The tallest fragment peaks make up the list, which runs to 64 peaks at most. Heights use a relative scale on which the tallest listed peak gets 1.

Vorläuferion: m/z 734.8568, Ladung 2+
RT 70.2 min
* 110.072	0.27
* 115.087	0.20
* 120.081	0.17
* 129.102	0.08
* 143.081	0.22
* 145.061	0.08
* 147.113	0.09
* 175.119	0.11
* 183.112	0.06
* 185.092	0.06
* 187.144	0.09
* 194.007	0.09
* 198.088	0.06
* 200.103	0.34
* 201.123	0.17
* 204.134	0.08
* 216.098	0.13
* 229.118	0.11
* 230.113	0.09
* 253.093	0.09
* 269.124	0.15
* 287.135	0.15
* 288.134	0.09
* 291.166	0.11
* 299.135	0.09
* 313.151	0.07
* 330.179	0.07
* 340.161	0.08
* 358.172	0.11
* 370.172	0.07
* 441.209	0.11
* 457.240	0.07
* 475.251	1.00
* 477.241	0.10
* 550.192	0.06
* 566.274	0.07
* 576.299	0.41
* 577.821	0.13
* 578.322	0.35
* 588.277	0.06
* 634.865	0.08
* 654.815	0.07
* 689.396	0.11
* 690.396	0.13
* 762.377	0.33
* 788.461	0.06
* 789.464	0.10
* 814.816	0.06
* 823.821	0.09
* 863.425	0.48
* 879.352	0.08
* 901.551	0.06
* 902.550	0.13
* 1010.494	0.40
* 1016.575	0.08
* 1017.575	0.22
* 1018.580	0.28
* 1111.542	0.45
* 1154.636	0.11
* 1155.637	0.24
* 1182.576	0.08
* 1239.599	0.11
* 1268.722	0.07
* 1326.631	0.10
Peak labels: 120.081 -> F immonium, 129.102 -> y1-H2O, 145.061 -> internal-SG, 147.113 -> y1, 183.112 -> internal-VT-H2O, 185.092 -> internal-PS, 201.123 -> internal-VT, 204.134 -> y2, 288.134 -> internal-TW, 291.166 -> y3, 330.179 -> a4, 340.161 -> b4-H2O, 358.172 -> b4, 441.209 -> b5-H2O, 457.240 -> y5-H2O, 475.251 -> y5, 576.299 -> y6, 588.277 -> b6-H2O, 762.377 -> y7, 863.425 -> y8, 1010.494 -> y9, 1111.542 -> y10
Interpretation: [+43.0058]-ASGVTFTWTPSSGK - near certain
Mods: carbamylation on the N-terminus; Chemical formula: C65H97N17O22; Precursor error: -0.2 ppm; Intensity explained: 46%; Taxon: Homo sapiens; Measured neutral mass: 1467.699 Da; Residues the ladder does not order: A1-V4, P10-S11

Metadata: Sample origin: Homo sapiens. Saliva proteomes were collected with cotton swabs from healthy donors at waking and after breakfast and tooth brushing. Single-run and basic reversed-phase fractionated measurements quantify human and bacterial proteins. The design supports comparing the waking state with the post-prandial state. Sample details: material: saliva; clinical group: healthy; fraction: 8. These are HCD spectra.